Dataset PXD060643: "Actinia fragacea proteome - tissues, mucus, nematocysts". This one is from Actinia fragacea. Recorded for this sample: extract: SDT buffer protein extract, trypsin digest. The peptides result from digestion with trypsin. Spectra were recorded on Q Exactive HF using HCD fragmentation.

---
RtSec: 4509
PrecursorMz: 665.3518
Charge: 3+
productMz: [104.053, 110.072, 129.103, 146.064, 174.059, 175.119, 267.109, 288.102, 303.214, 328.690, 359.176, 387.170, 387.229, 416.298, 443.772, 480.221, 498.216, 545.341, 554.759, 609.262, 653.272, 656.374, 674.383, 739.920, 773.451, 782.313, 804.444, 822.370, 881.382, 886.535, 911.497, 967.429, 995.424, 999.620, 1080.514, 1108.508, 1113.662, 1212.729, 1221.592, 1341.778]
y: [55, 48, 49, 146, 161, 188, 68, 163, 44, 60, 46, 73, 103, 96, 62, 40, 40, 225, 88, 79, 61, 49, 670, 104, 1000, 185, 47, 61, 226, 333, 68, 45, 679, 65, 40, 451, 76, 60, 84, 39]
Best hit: [Acetyl]-MNVEHEVNLLVEELKR
Probability: 99%
Other possibilities: -
Molecular formula: C86H144N24O28S; Error: +1.7 ppm; Bond coverage: 15 of 15; Protein: Costars family protein v1g158749-like (LOC116299369, A0A6P8I5P4); Location: 1-16; Observed mass: 1993.034 Da
Peak labels: y1 = 175.119; y2 = 303.214; y3 = 416.298; y4 = 545.341; y5 = 674.383; y6 = 773.451; y6 2+ = 387.229; y7 = 886.535; y7 2+ = 443.772; y8 = 999.620; y9 = 1113.662; y10 = 1212.729; y11 = 1341.778; y12 2+ = 739.920; y13 2+ = 804.444; b1 = 174.059; b2 = 288.102; b3 = 387.170; b5 = 653.272; b6 = 782.313; b7 = 881.382; b8 = 995.424; b8 2+ = 498.216; b9 = 1108.508; b9 2+ = 554.759; b10 = 1221.592; y5-H2O = 656.374; y5-H2O 2+ = 328.690; a1 = 146.064; a3 = 359.176; a8 = 967.429; a9 = 1080.514; internal EH = 267.109; internal NVEH = 480.221; imm M = 104.053; imm H = 110.072